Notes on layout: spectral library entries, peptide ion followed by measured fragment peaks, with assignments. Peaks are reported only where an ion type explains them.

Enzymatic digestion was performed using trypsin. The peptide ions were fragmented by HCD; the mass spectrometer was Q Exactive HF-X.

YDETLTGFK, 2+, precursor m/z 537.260
1. [84.045, 11] E-H2O immonium
2. [84.081, 21] K-NH3 immonium
3. [86.097, 84] L/I immonium
4. [102.055, 15] E immonium
5. [120.081, 36] F immonium
6. [129.102, 43] y(1)-H2O
7. [130.086, 11] y(1)-NH3
8. [136.076, 100] Y immonium
9. [147.113, 23] y(1)
10. [215.140, 4] internal-TL
11. [251.102, 16] a(2)
12. [279.097, 15] b(2)
13. [294.182, 4] y(2)
14. [351.203, 8] y(3)
15. [452.251, 10] y(4)
16. [565.333, 6] y(5)
17. [666.384, 8] y(6)
18. [777.415, 4] y(7)-H2O
19. [795.422, 14] y(7)
20. [910.451, 16] y(8)
Probability: 99%

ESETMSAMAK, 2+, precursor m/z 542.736
1. [84.045, 54] E-H2O immonium
2. [84.081, 55] K-NH3 immonium
3. [102.055, 100] a(1)
4. [104.053, 16] M immonium
5. [129.102, 68] y(1)-H2O
6. [130.086, 28] y(1)-NH3
7. [147.113, 64] y(1)
8. [189.087, 26] a(2)
9. [199.072, 34] b(2)-H2O
10. [200.139, 9] y(2)-H2O
11. [201.123, 13] y(2)-NH3
12. [217.082, 19] b(2)
13. [218.150, 49] y(2)
14. [290.117, 20] internal-MSA
15. [328.114, 26] b(3)-H2O
16. [349.190, 13] y(3)
17. [429.162, 20] b(4)-H2O
18. [469.211, 12] y(9)-H2O++
19. [507.258, 67] y(5)
20. [638.299, 36] y(6)
21. [739.347, 32] y(7)
22. [868.385, 14] y(8)
Probability: 99%

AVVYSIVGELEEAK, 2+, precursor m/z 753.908
1. [129.102, 44] y(1)-H2O
2. [130.086, 14] y(1)-NH3
3. [136.076, 68] Y immonium
4. [143.118, 57] a(2)
5. [147.113, 24] y(1)
6. [171.113, 100] b(2)
7. [201.123, 24] y(2)-NH3
8. [218.150, 18] y(2)
9. [235.144, 23] internal-VY-CO
10. [263.139, 9] internal-VY
11. [270.181, 68] b(3)
12. [329.180, 19] y(3)-H2O
13. [330.167, 11] y(3)-NH3
14. [347.190, 11] y(3)
15. [433.245, 16] b(4)
16. [476.232, 15] y(4)
17. [502.266, 7] b(5)-H2O
18. [589.317, 20] y(5)
19. [718.355, 12] y(6)
20. [775.382, 77] y(7)
21. [874.449, 74] y(8)
22. [987.529, 27] y(9)
23. [1074.574, 59] y(10)
24. [1237.631, 55] y(11)
25. [1336.680, 14] y(12)
Probability: 99%

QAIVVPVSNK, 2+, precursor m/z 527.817
1. [84.045, 11] Q-NH3 immonium
2. [84.081, 28] K-NH3 immonium
3. [86.097, 100] L/I immonium
4. [101.072, 15] a(1)
5. [129.102, 48] y(1)-H2O
6. [130.087, 14] y(1)-NH3
7. [147.113, 32] y(1)
8. [172.107, 9] a(2)
9. [182.092, 14] b(2)-H2O
10. [200.103, 13] b(2)
11. [261.154, 5] y(2)
12. [295.177, 6] b(3)-H2O
13. [296.159, 10] b(3)-NH3
14. [313.187, 9] b(3)
15. [348.188, 14] y(3)
16. [394.244, 7] b(4)-H2O
17. [395.231, 16] b(4)-NH3
18. [493.317, 9] b(5)-H2O
19. [518.813, 22] precursor-H2O++
20. [544.309, 50] y(5)
21. [643.377, 15] y(6)
22. [742.446, 10] y(7)
23. [855.526, 7] y(8)
Probability: 99%